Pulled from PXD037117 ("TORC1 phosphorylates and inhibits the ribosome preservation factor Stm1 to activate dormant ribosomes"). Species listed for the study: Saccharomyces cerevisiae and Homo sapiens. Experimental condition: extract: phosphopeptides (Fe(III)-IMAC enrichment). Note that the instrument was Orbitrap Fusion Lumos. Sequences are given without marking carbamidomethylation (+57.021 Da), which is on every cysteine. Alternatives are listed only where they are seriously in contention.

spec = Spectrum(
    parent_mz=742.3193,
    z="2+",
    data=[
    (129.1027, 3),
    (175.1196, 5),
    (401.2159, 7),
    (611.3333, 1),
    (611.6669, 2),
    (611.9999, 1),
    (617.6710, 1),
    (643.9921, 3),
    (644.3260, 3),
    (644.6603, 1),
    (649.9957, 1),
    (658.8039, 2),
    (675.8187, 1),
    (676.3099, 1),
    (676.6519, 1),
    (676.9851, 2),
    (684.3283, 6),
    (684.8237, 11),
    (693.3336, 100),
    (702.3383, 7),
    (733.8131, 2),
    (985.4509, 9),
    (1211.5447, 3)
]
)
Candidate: no reliable match
Neutral mass: 1482.624 Da